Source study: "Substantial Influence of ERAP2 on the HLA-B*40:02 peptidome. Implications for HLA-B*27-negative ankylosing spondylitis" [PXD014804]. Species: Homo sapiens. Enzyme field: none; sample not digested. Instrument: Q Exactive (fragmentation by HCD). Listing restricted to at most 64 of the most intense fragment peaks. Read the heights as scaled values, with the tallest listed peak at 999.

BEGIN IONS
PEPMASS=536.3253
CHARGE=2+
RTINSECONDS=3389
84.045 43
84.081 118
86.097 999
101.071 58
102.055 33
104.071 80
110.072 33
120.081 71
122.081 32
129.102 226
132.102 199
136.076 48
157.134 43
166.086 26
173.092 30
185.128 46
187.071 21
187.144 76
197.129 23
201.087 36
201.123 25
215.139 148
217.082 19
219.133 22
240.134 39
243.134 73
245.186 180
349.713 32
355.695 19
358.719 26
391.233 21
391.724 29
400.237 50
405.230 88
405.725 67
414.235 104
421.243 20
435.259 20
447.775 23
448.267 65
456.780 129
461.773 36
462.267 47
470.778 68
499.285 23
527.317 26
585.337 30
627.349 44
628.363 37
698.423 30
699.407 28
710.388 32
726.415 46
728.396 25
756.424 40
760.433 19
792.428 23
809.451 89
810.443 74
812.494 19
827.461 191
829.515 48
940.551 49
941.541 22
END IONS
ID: LEKQQVTIL
Probability: 99%
Modified residues: none
Elemental formula: C48H86N12O15
Calculated monoisotopic mass: 1070.6336 Da
Precursor error: +2.3 ppm
Backbone bonds with an ion: 6 of 8
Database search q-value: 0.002
Protein match: Syntaxin-4 (STX4, Q12846)
Species: Homo sapiens
Peak assignments: 132.102 y1, 245.186 y2, 829.515 y7, 243.134 b2, 499.285 b4, 627.349 b5, 726.415 b6, 827.461 b7, 414.235 b7(2+), 940.551 b8, 470.778 b8(2+), 812.494 y7-17, 809.451 b7-18, 810.443 b7-17, 405.230 b7-18(2+), 405.725 b7-17(2+), 461.773 b8-18(2+), 462.267 b8-17(2+), 215.139 a2, 698.423 a6, 527.317 precursor-18(2+), 201.123 internal VT, 84.045 E-18 immonium, 84.081 K-17 immonium, 86.097 L/I immonium, 101.071 Q immonium, 102.055 E immonium